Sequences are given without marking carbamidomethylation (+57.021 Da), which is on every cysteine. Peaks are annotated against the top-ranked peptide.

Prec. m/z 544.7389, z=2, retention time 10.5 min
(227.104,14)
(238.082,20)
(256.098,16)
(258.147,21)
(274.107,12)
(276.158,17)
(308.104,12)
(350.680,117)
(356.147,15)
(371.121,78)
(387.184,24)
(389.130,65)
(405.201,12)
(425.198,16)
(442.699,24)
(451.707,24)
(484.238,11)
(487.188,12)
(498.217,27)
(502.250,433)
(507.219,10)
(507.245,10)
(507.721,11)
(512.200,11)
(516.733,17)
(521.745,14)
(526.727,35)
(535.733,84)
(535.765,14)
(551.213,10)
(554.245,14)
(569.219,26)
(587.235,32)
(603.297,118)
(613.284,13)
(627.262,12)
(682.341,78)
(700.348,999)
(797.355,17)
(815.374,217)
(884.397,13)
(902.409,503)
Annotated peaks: 227.104 [internal PE], 258.147 [y2-H2O], 274.107 [b3], 276.158 [y2], 350.680 [y6^2+], 356.147 [internal PEE], 371.121 [b4-H2O], 387.184 [y3-H2O], 389.130 [b4], 405.201 [y3], 442.699 [y8-H2O^2+], 451.707 [y8^2+], 484.238 [y4-H2O], 502.250 [y4], 507.219 [y9-H2O^2+], 507.721 [y9-NH3^2+], 535.733 [parent-H2O^2+], 554.245 [internal PTPEE], 569.219 [b6-H2O], 587.235 [b6], 603.297 [y5], 682.341 [y6-H2O], 700.348 [y6], 797.355 [y7-H2O], 815.374 [y7], 884.397 [y8-H2O], 902.409 [y8]
Peptide candidates:
1. GESDPTPEEK (0.99)
Modifications: none | Monoisotopic mass: 1087.4669 Da | Precursor mass error: -3.4 ppm | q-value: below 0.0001 | Precursor neutral mass: 1087.463 Da | Order not fixed by the main ion series: G1-E2, E9-K10

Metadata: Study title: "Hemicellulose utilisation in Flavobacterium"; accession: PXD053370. The sample originates from Flavobacterium sp. F52. Sample conditions: strain: DSM2064 (UW101); material: whole cells; medium: minimal A medium with xyloglucan. Peptides were produced with trypsin as the protease. Mass spectrometer: Orbitrap Fusion.